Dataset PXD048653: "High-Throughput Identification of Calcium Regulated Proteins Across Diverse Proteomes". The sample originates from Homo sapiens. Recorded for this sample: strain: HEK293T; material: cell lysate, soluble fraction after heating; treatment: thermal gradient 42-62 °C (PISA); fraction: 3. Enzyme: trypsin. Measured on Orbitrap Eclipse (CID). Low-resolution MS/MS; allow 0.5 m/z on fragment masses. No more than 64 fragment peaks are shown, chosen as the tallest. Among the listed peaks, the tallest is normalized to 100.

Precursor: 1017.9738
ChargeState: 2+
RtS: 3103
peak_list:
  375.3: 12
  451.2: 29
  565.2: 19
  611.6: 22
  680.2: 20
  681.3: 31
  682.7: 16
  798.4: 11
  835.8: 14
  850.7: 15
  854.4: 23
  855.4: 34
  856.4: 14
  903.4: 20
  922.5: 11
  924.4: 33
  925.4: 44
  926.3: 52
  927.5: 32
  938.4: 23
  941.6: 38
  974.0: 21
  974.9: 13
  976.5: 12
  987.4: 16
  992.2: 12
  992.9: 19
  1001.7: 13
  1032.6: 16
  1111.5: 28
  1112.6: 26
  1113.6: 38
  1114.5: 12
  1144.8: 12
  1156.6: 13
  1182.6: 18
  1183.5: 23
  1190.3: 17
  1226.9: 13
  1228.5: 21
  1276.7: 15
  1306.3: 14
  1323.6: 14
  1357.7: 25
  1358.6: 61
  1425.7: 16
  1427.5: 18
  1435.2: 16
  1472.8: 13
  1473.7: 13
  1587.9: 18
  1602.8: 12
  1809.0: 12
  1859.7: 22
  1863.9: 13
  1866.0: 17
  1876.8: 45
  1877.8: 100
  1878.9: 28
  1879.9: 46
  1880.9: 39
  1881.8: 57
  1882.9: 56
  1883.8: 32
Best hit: [TMTpro]-MEDEDEQGWC[Carbamidomethyl]K[TMTpro]
Confidence in the match: 90%
Competing matches: -
Modifications: a TMTpro tag on the N-terminus, carbamidomethylation on C10 and a TMTpro tag on K11
Calculated monoisotopic mass: 2033.9320 Da
Precursor error: +0.5 ppm
Matched intensity: 10%
Backbone bonds with an ion: 5 of 10
Protein's organism: Homo sapiens
Precursor neutral mass: 2033.933 Da
Fragment ions:
451.2  y1
565.2  b2
680.2  b3
854.4  y4
924.4  b5
1111.5  y6